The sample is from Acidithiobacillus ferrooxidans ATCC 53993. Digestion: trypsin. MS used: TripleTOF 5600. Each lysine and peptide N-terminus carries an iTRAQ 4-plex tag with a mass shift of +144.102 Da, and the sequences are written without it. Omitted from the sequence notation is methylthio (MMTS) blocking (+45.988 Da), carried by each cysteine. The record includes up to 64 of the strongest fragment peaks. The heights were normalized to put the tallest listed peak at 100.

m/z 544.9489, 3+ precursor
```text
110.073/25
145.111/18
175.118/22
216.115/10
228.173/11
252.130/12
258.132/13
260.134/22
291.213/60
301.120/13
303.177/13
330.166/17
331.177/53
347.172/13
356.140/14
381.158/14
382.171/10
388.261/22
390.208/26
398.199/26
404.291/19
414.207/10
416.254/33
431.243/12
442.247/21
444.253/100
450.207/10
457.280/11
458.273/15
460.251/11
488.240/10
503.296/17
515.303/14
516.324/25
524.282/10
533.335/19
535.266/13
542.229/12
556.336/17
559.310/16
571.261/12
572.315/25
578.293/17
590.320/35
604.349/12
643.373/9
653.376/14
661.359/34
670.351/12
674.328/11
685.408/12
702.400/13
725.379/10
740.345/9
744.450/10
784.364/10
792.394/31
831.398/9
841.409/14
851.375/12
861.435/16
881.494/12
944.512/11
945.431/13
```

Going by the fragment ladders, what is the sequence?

A precursor at m/z 544.9489 with charge 3+ means a neutral mass of 1631.825 Da.

y series, C-terminal end first, starting from the mass of water plus a proton (19.018):
y1 175.118: +156.100 = R
y2 303.177: +128.059 = Q
y3 390.208: +87.031 = S
y4 503.296: +113.088 = L/I
y5 590.320: +87.024 = S
y6 661.359: +71.039 = A
y7 792.394: +131.035 = M
From the last y ion to the intact peptide (MH+): 840.44 = residues not identified by this step

Reading from the N-terminal end, the b series starts at a proton (1.007):
b1 260.134: +259.127 = D with the terminal +144.10
b2 331.177: +71.043 = A
b3 444.253: +113.076 = L/I
b 841.409: +397.156 = residues not identified by this step

What the steps support is DAL(397.156 Da)MASLSQR; they leave the rest open. L stands for leucine or isoleucine, which have the same mass.

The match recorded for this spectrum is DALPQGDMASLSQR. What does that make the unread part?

- PQGD: calculated 397.160, observed 397.156
Its calculated mass is 1631.806 Da, and the precursor gives 1631.825.

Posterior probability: 90%
Annotated peaks: 444.253 [b3]; 331.177 [b2]; 590.320 [y5]; 661.359 [y6]; 416.254 [a3]; 792.394 [y7]; 390.208 [y3]; 572.315 [y5-H2O]; 260.134 [b1]; 175.118 [y1]; 503.296 [y4]; 841.409 [b7]; 303.177 [y2]